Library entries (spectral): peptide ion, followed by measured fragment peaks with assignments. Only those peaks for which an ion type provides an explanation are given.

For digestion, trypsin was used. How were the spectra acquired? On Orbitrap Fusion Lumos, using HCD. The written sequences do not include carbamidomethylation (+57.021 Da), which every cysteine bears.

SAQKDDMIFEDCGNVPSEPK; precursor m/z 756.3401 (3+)
120.081, Intensität 618 = imm(F)
129.103, Intensität 216 = y1-H2O
130.087, Intensität 54 = y1-NH3
131.082, Intensität 78 = a2
133.043, Intensität 91 = imm(C(cam))
147.113, Intensität 134 = y1
159.077, Intensität 95 = b2
167.082, Intensität 58 = int. PS-H2O
185.092, Intensität 70 = int. PS
197.129, Intensität 54 = int. VP
199.072, Intensität 61 = int. SE-H2O
199.108, Intensität 39 = int. EP-CO
217.082, Intensität 64 = int. SE
226.156, Intensität 88 = y2-H2O
227.067, Intensität 39 = int. ED-H2O
227.103, Intensität 53 = int. EP
244.166, Intensität 624 = y2
245.077, Intensität 50 = int. ED
249.124, Intensität 92 = int. FE-CO
276.065, Intensität 62 = int. DC
277.119, Intensität 122 = int. FE
287.135, Intensität 53 = b3
296.125, Intensität 123 = int. PSE-H2O
314.135, Intensität 123 = int. PSE
332.103, Intensität 85 = int. CGN
355.198, Intensität 114 = y3-H2O
362.102, Intensität 55 = int. DDM
392.146, Intensität 92 = int. FED
431.172, Intensität 52 = int. CGNV
447.130, Intensität 56 = int. DCGN
460.242, Intensität 63 = y4
475.186, Intensität 51 = int. DDMI
490.199, Intensität 44 = int. KDDM
530.259, Intensität 63 = b5
539.285, Intensität 67 = y5-H2O
557.294, Intensität 999 = y5
645.285, Intensität 122 = b6
656.363, Intensität 106 = y6
770.406, Intensität 63 = y7
776.326, Intensität 295 = b7
827.427, Intensität 219 = y8
861.417, Intensität 68 = a8
871.399, Intensität 43 = b8-H2O
872.388, Intensität 45 = b8-NH3
889.410, Intensität 323 = b8
987.457, Intensität 98 = y9
1036.481, Intensität 71 = b9
1102.484, Intensität 155 = y10
1213.512, Intensität 39 = y11-H2O
1231.529, Intensität 77 = y11
1280.553, Intensität 39 = b11
How sure: firm